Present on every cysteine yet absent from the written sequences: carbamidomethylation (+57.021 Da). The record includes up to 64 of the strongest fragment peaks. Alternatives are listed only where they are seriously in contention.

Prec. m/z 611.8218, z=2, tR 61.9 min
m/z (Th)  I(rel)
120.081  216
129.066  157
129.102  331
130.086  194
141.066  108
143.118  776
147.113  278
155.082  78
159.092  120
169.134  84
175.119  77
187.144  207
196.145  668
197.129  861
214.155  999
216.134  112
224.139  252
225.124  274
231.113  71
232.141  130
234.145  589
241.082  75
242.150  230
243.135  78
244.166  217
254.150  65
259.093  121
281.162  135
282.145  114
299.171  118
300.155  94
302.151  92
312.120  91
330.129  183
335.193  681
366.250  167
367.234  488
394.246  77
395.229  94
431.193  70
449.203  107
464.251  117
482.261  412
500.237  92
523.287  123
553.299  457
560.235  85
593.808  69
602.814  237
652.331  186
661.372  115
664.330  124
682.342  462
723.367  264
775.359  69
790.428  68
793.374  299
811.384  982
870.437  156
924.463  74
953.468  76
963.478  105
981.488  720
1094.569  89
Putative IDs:
1. QLGIEEAFTSK | very strong, 99%
Modifications: none | Explained intensity: 67% | Bonds covered: 10 of 10 | Protein: Alpha-1-antichymotrypsin (SERPINA3, P01011) | Residues: 330-340
Marked peaks: a2 214.155; y7 811.384; y9 981.488; y3 335.193; y2 234.145; y6 682.342; y5 553.299; y4 482.261; y1-H2O 129.102; y7-H2O 793.374; y1 147.113; b2-NH3 225.124; b7-H2O 723.367; b2-H2O 224.139; parent-H2O(2+) 602.814; b2 242.150; F immonium 120.081; y1-NH3 130.086; b6-H2O 652.331; internal EEA 330.129; b8-H2O 870.437; b3-H2O 281.162; y6-H2O 664.330; b5-H2O 523.287; internal EE 259.093; b3 299.171; y4-H2O 464.251; b3-NH3 282.145; y2-H2O 216.134; internal EAFT 449.203; y9-H2O 963.478; internal GIE 300.155; b4-NH3 395.229; internal EEA-H2O 312.120; y10 1094.569; internal IE 243.135; b4-H2O 394.246; internal EE-H2O 241.082; y8 924.463

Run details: The sample material stems from Homo sapiens. Conditions of this sample: clinical group: histologically normal; time: adult; material: gallbladder; extract: basic reversed-phase peptide fractionation; method: basic reversed-phase fractionation, LTQ Orbitrap Elite; fraction: 10. Fragmentation mode: HCD.